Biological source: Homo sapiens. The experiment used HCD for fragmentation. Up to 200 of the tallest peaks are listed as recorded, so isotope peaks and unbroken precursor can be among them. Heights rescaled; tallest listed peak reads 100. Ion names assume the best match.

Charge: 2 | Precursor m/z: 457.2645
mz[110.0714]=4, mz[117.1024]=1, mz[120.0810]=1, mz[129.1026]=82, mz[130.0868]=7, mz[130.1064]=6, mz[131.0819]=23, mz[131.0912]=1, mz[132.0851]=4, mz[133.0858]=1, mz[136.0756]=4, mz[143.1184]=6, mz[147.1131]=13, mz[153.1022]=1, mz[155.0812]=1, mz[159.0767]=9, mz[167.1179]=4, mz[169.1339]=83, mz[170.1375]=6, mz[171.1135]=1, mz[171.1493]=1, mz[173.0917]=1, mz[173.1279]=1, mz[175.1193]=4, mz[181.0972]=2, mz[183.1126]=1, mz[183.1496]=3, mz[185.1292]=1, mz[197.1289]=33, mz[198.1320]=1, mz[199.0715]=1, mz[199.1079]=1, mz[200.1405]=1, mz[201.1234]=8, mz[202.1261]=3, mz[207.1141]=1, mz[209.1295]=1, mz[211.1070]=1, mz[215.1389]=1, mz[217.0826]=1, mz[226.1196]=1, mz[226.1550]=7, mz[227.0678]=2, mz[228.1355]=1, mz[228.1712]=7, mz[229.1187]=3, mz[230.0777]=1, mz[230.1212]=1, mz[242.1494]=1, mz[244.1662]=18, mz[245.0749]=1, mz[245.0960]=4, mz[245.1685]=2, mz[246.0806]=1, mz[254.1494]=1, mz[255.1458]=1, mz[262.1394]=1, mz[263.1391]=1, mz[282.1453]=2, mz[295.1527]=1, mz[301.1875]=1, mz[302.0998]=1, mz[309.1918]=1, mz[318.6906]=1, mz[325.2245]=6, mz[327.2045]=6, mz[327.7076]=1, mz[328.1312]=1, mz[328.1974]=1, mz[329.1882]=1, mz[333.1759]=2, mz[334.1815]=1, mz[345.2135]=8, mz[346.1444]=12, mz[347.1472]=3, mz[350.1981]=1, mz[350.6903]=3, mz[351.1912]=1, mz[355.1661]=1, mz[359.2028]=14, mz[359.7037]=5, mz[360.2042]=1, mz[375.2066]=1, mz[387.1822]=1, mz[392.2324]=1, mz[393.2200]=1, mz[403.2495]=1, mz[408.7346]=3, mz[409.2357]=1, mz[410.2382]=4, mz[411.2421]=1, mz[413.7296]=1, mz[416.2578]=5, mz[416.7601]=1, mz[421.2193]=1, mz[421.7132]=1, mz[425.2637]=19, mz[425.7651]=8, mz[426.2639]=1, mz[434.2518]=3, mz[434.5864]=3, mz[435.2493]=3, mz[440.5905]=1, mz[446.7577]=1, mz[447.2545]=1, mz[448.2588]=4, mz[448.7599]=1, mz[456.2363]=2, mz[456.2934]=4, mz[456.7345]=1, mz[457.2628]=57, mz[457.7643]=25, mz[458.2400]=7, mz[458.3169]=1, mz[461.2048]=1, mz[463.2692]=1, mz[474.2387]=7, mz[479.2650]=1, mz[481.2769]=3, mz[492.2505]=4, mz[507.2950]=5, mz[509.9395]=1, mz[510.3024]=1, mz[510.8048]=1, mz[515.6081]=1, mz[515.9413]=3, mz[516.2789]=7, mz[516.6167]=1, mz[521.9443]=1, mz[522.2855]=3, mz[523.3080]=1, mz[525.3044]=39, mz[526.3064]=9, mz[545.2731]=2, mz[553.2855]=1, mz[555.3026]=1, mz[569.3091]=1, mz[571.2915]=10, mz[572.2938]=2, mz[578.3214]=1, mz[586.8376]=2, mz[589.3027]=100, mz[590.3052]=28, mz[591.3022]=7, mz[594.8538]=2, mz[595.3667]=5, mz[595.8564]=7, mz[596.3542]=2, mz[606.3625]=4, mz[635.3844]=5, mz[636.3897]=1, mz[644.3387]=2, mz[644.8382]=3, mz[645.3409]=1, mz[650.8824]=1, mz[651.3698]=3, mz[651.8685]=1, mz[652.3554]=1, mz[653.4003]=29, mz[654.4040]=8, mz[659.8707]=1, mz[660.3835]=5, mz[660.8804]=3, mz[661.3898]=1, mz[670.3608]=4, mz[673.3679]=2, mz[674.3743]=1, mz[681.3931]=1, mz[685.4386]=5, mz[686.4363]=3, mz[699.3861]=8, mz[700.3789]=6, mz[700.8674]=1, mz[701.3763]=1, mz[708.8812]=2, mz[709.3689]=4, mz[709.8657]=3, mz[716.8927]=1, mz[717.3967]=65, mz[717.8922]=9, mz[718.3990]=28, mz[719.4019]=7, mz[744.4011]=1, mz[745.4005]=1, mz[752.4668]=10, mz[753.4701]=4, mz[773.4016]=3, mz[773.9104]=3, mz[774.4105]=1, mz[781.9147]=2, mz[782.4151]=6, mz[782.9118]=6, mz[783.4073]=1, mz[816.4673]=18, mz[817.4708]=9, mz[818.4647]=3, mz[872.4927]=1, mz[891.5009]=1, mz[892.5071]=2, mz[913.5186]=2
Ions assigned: 129.1026 y1-H2O, 130.0868 y1-NH3, 130.1064 y1-H2O 13C, 131.0912 y1-NH3 13C, 147.1131 y1, 169.1339 a2, 170.1375 a2 13C, 171.1135 internal TP-CO, 181.0972 internal TP-H2O, 197.1289 b2, 198.1320 b2 13C, 199.1079 internal TP, 226.1550 y2-H2O, 228.1712 internal VK, 244.1662 y2, 245.0960 internal PM[+15.9949], 245.1685 y2 13C, 295.1527 y5(2+), 325.2245 b3, 327.2045 y3-H2O, 328.1312 internal PM[+15.9949]T-H2O, 345.2135 y3, 346.1444 internal PM[+15.9949]T, 347.1472 internal PM[+15.9949]T 13C, 350.1981 y6-H2O(2+), 350.6903 y6-NH3(2+), 351.1912 y6-NH3(2+) 13C, 359.2028 y6(2+), 359.7037 y6(2+) 13C, 360.2042 y6(2+) 13C2, 375.2066 b7-H2O(2+), 408.7346 y7(2+), 409.2357 y7(2+) 13C, 425.2637 parent-CH4SO(2+), 425.7651 parent-CH4SO(2+) 13C, 426.2639 parent-CH4SO(2+) 13C2, 448.2588 parent-H2O(2+), 448.7599 parent-H2O(2+) 13C, 457.2628 parent(2+), 457.7643 parent(2+) 13C, 474.2387 y4-H2O, 492.2505 y4, 525.3044 y5-CH4SO, 526.3064 y5-CH4SO 13C, 569.3091 b5, 571.2915 y5-H2O, 572.2938 y5-H2O 13C, 589.3027 y5, 590.3052 y5 13C, 606.3625 b6-CH4SO, 652.3554 b6-H2O, 653.4003 y6-CH4SO, 654.4040 y6-CH4SO 13C, 670.3608 b6, 699.3861 y6-H2O, 717.3967 y6, 718.3990 y6 13C, 719.4019 y6 13C2, 752.4668 y7-CH4SO, 753.4701 y7-CH4SO 13C, 816.4673 y7, 817.4708 y7 13C, 913.5186 parent
ID: PVKPM[+15.9949]TPK [0.99]
Mods: oxidation on M5
Precursor mass error: +4.6 ppm
Explained intensity: 73%
Species: Homo sapiens
Neutral mass: 912.514 Da
Order not shown by the fragments: none